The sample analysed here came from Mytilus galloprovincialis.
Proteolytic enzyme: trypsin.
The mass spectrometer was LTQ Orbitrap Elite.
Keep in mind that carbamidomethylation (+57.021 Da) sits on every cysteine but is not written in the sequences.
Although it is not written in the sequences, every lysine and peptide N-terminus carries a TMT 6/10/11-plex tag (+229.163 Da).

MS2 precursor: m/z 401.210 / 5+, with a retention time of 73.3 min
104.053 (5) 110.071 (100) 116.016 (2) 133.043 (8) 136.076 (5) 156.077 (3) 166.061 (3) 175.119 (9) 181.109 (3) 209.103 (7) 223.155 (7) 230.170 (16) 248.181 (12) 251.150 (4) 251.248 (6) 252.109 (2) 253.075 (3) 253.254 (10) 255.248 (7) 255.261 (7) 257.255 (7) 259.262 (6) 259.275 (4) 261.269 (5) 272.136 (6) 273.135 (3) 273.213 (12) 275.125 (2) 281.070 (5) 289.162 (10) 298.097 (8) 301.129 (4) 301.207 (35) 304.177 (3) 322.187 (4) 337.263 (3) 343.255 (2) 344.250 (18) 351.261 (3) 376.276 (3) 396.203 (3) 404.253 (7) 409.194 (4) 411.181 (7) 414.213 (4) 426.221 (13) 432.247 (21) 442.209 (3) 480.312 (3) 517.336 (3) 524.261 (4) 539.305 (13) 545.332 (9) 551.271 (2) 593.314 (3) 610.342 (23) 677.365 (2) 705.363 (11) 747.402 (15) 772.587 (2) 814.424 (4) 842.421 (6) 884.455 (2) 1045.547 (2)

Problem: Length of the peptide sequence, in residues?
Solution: Residues: 14.

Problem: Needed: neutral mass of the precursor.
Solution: 2001.014 Da, where the mass equals 5 times (m/z − 1.00728).

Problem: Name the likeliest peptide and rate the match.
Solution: {"AMLCHIYHHALHNR": 0.90}

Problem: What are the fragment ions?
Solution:
imm M 104.053
imm H 110.071
imm C(cam) 133.043
imm Y 136.076
y1 175.119
int HA-CO 181.109
int HA 209.103
int HI-CO 223.155
whole tag 230.170
int HI 251.150
int HN 252.109
y2-NH3 272.136
int YH-CO 273.135
a1 273.213
int HH 275.125
y2 289.162
int CH 298.097
int YH 301.129
b1 301.207
int HAL 322.187
a2 404.253
y3-NH3 409.194
int LCH 411.181
int HIY 414.213
y3 426.221
b2 432.247
a3 517.336
y8++ 524.261
y4 539.305
b3 545.332
int HIYH 551.271
y5-NH3 593.314
y5 610.342
a4 677.365
b4 705.363
y6 747.402
a5 814.424
b5 842.421
y7 884.455

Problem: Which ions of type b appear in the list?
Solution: b1, b2, b3, b4 and b5.

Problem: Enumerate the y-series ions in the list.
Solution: y1, y2, y3, y4, y5, y6, y7 and y8.